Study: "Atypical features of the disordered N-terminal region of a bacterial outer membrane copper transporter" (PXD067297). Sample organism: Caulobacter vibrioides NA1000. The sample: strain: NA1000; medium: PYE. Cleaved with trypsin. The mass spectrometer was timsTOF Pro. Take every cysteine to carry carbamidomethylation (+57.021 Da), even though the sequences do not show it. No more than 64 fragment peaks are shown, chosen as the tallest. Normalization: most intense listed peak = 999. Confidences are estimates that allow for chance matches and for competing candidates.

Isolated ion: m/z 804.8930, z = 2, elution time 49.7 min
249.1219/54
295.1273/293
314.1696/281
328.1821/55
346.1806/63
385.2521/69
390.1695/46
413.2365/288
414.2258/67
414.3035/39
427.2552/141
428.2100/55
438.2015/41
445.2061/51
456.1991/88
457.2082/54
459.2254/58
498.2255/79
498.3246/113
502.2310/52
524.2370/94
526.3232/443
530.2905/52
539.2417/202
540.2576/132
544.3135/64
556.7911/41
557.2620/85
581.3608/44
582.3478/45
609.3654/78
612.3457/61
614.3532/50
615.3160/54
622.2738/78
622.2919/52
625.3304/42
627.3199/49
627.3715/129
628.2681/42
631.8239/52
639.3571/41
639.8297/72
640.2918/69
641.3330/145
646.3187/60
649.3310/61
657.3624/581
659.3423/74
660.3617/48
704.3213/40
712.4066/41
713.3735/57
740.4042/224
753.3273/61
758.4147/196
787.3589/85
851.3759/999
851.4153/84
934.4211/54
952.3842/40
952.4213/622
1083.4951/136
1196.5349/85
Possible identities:
1. VVDVLMTPAGETTFE | fairly high, 90%
PTMs: none
Calculated monoisotopic mass: 1607.7753 Da
Precursor mass error: -2.4 ppm
Bond coverage: 6 of 14
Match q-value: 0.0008
Protein match: hydroxymethylpyrimidine kinase (CCNA_03331, A0A0H3CC24)
Residues: 187-201
Observed mass: 1607.771 Da
Assignments: y_2 = 295.1273; y_8 = 851.3759; y_9 = 952.4213; y_11 = 1196.5349; b_3 = 314.1696; b_4 = 413.2365; b_5 = 526.3232; b_6 = 657.3624; b_7 = 758.4147; y_9-H2O = 934.4211; b_6-H2O = 639.3571; b_7-H2O = 740.4042; a_5 = 498.3246; internal TF = 249.1219; internal LMT = 346.1806; internal VDVL = 427.2552; internal DVLM = 459.2254